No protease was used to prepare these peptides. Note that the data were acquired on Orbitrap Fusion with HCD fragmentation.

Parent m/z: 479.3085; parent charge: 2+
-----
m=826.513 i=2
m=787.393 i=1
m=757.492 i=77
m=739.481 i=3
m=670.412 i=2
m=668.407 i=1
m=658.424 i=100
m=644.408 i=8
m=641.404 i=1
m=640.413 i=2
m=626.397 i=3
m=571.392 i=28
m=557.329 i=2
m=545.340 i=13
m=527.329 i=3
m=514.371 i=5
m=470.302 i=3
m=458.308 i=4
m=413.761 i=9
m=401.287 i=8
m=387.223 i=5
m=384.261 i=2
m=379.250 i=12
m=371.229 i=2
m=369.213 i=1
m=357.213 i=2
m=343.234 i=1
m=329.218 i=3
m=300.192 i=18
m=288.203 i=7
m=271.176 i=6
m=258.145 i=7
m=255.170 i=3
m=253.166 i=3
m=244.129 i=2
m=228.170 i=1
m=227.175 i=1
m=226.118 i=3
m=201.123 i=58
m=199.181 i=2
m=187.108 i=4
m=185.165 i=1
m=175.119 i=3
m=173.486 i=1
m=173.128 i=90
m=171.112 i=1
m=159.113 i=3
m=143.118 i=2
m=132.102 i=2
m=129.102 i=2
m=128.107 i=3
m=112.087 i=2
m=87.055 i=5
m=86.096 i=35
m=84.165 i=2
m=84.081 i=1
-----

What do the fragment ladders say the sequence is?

The precursor has m/z 479.3085 and charge 2+, which gives a neutral mass of 956.602 Da.

Starting from water plus a proton (19.018), the y series reads from the C-terminus:
y1 132.102: +113.084 = L/I
y2 288.203: +156.101 = R
y3 401.287: +113.084 = L/I
y4 514.371: +113.084 = L/I
y5 571.392: +57.021 = G
y6 658.424: +87.032 = S
y7 757.492: +99.068 = V
Difference between MH+ and the last y ion: 200.12 = possibly L/I + S, or T + V (order not shown)

b ladder as read from the N-terminus, with a proton (1.007) as the base:
b2 201.123: +200.116 = possibly L/I + S, or T + V (order not shown)
b3 300.192: +99.069 = V
b4 387.223: +87.031 = S
b6 557.329: +170.106 = possibly A + V, or G + L/I (order not shown)
b7 670.412: +113.083 = L/I
b8 826.513: +156.101 = R
Beyond the last b ion, up to the whole peptide (MH+, less water): 113.09 = L/I

Putting the steps together: <gap 200.116>VSGLLRL. This is not a full sequence. L stands for leucine or isoleucine, which have the same mass.

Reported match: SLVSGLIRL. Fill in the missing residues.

200.116 = SL (calculated 200.116)
The peptide's calculated mass is 956.602 Da.

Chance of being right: 99%
Peaks accounted for: y1 = 132.102; y2 = 288.203; y3 = 401.287; y4 = 514.371; y5 = 571.392; y6 = 658.424; y7 = 757.492; y7++ = 379.250; b2 = 201.123; b3 = 300.192; b4 = 387.223; b6 = 557.329; b7 = 670.412; b8 = 826.513; b8++ = 413.761; y2-NH3 = 271.176; y3-NH3 = 384.261; y6-H2O = 640.413; y6-NH3 = 641.404; y7-H2O = 739.481; b4-H2O = 369.213; a2 = 173.128; precursor-H2O++ = 470.302; internal-GL-CO = 143.118; internal-VS-CO = 159.113; internal-GL = 171.112; internal-VS = 187.108; internal-LI-CO = 199.181; internal-VSG-H2O = 226.118; internal-LI = 227.175; internal-VSG = 244.129; internal-SGL = 258.145; internal-LVSG = 357.213; internal-SGLI = 371.229; immonium L/I = 86.096; immonium R-NH3 = 112.087